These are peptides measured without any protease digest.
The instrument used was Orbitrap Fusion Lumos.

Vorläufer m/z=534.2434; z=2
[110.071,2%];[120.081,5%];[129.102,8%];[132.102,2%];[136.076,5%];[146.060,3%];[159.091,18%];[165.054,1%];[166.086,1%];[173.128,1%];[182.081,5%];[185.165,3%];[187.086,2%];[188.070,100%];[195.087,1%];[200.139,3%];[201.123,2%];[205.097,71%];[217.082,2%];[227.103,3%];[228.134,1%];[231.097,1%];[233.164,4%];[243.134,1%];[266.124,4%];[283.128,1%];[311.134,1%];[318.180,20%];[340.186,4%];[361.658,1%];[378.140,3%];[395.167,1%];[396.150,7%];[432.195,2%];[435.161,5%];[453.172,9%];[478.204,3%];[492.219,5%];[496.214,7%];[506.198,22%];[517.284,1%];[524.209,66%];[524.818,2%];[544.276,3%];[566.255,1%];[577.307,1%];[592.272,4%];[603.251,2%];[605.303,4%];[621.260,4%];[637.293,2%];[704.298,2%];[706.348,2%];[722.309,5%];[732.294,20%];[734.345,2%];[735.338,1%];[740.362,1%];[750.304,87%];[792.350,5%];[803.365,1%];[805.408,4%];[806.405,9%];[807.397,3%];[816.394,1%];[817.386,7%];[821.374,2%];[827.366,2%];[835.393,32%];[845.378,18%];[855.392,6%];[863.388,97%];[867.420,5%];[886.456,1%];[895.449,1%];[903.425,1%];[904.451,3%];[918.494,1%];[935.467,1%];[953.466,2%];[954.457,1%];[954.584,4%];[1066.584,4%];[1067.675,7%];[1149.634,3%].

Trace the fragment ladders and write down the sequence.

Converting the precursor at m/z 534.2434 (2+) to neutral mass gives 1066.472 Da.

Starting from water plus a proton (19.018), the y series reads from the C-terminus:
y1 205.097: +186.079 = W
y2 318.180: +113.083 = L/I
y4 544.276: +226.096 = perhaps E + P (order unknown)
Intact peptide (MH+) less the final y ion: 523.20 = residues not identified by this step

b series, read from the N-terminus, starting from a proton (1.007):
b ion 396.150: +395.143 = residues not identified by this step
b ion 453.172: +57.022 = G
b ion 524.209: +71.037 = A
b ion 621.260: +97.051 = P
b ion 750.304: +129.044 = E
b ion 863.388: +113.084 = L/I
Delta mass, final b ion to full peptide (MH+ minus water): 186.08 = W

So far the sequence reads [395.143 Da]GAPELW, with masses in place of the unread parts. Leu and Ile weigh the same, so both are written L.

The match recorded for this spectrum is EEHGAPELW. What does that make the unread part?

395.143: EEH, 395.144 by calculation
The whole peptide comes to 1066.472 Da, against 1066.472 measured.

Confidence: 99%
Labelled peaks: 110.071 immonium H, 159.091 immonium W, 187.086 y1-H2O, 195.087 int. HG, 205.097 y1, 227.103 int. PE, 231.097 a2, 243.134 int. EL, 266.124 int. HGA, 311.134 b6++, 318.180 y2, 340.186 int. PEL, 378.140 b3-H2O, 395.167 int. EHGA, 396.150 b3, 432.195 b8++, 435.161 b4-H2O, 453.172 b4, 496.214 a5, 506.198 b5-H2O, 524.209 b5, 544.276 y4, 603.251 b6-H2O, 621.260 b6, 722.309 a7, 732.294 b7-H2O, 750.304 b7, 835.393 a8, 845.378 b8-H2O, 863.388 b8